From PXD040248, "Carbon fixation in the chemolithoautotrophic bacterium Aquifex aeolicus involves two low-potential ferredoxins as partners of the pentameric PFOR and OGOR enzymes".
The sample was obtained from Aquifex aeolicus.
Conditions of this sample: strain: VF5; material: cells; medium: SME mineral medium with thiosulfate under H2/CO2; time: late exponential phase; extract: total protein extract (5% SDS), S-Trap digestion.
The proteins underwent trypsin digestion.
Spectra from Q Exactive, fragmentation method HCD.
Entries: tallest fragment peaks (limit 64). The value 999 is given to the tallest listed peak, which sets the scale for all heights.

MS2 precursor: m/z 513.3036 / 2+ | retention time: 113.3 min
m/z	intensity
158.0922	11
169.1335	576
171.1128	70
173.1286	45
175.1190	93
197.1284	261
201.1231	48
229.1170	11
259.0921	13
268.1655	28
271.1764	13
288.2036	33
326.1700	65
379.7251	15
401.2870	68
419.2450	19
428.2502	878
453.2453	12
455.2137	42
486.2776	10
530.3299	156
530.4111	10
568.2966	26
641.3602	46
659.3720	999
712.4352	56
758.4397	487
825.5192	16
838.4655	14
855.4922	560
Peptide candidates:
- GLPVEEILR	confident
Molecular formula: C46H80N12O14 | Precursor mass error: +0.9 ppm | Intensity explained: 97% | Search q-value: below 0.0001 | Protein's organism: Aquifex aeolicus | Precursor neutral mass: 1024.593 Da
Peak identities:
175.1190,y1+ +R
288.2036,y2+ +L
401.2870,y3+ +I
530.3299,y4+ +E
659.3720,y5+ +E
758.4397,y6+ +V
379.7251,y6++
855.4922,y7+ +P
428.2502,y7++
171.1128,b2+ +GL
268.1655,b3+ +P
158.0922,y1-NH3+
271.1764,y2-NH3+
641.3602,y5-H2O+
838.4655,y7-NH3+
419.2450,y7-H2O++
169.1335,internal PV-CO
197.1284,internal PV
201.1231,internal VE-CO
229.1170,internal VE
259.0921,internal EE
326.1700,internal PVE
455.2137,internal PVEE
568.2966,internal PVEEI